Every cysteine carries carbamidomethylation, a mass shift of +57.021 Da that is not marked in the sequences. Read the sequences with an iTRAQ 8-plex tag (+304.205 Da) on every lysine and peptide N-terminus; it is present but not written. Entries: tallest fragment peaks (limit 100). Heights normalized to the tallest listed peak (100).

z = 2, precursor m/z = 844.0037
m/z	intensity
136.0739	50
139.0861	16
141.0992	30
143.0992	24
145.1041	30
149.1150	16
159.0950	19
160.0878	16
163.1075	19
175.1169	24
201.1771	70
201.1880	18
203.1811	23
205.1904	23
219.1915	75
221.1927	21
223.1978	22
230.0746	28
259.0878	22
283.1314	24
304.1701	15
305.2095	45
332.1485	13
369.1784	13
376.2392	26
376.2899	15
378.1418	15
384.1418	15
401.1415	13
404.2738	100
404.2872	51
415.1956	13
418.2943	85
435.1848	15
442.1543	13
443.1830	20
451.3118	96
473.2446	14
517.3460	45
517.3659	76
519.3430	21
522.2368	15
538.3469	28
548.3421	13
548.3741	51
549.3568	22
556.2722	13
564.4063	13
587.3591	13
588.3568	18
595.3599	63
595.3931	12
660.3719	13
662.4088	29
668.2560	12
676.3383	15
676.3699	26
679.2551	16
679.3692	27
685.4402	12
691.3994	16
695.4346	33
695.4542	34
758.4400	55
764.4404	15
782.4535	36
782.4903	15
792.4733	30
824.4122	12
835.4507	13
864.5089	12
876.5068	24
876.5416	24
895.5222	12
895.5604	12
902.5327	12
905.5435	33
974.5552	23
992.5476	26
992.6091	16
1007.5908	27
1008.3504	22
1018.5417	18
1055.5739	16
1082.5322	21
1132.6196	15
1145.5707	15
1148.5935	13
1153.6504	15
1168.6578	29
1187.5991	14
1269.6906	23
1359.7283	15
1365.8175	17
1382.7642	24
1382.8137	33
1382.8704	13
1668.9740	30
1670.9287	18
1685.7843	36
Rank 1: LTCIISPFK
Conf.: 0.98
Chemical formula: C64[13C]14H131N17[15N]2O19S
Intensity explained: 19%
Cleavages seen: 7 of 8
Precursor neutral mass: 1685.993 Da
Stretches of unproven order: P7-F8
Fragment matches: whole tag = 305.2095; b1 = 418.2943; y1 = 451.3118; b2 = 519.3430; b3 = 679.3692; y3 = 695.4346; y4 = 782.4535; b4 = 792.4733; y5 = 895.5604; b5 = 905.5435; b6-H2O = 974.5552; y7 = 1168.6578; y8 = 1269.6906

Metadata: The origin of the sample is Arachis hypogaea. Proteomic identification and quantitation of peanut shells under different treatment conditions. Samples were iTRAQ-labelled, pooled into two multiplexed sets, and each set was separated into high-pH reversed-phase fractions analysed by LC-MS/MS. Proteolysis was carried out with trypsin. These spectra were measured on TripleTOF 5600.